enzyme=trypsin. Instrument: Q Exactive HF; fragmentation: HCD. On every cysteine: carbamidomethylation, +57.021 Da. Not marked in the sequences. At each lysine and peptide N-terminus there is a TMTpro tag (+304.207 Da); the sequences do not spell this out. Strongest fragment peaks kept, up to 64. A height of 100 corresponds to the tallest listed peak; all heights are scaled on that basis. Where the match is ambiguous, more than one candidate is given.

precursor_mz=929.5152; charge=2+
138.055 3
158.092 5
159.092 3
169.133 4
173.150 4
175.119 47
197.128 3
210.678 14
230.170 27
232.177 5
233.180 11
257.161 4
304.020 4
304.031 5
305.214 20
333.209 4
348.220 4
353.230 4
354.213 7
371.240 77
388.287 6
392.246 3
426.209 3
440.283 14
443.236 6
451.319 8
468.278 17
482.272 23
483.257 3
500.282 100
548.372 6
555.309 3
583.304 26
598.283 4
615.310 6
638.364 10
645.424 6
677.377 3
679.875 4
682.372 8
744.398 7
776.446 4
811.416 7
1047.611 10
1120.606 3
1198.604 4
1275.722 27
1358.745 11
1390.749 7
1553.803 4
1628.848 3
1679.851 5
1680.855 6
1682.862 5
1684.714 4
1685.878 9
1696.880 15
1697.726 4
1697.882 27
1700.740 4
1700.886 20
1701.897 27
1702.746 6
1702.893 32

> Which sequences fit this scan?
{"YDVEKDEPVR": "99%"}

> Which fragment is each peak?
175.119 -> y1, 371.240 -> y3, 500.282 -> y4, 615.310 -> y5, 1047.611 -> y6, 1275.722 -> y8, 638.364 -> y8 2+, 1390.749 -> y9, 468.278 -> b1, 583.304 -> b2, 682.372 -> b3, 811.416 -> b4, 1358.745 -> b6, 679.875 -> b6 2+, 744.398 -> b7 2+, 158.092 -> y1-NH3, 257.161 -> y2-NH3, 353.230 -> y3-H2O, 354.213 -> y3-NH3, 482.272 -> y4-H2O, 483.257 -> y4-NH3, 598.283 -> y5-NH3, 440.283 -> a1, 555.309 -> a2, 169.133 -> internal-PV-CO, 197.128 -> internal-PV, 677.377 -> internal-EKD, 776.446 -> internal-DVEK, 305.214 -> whole tag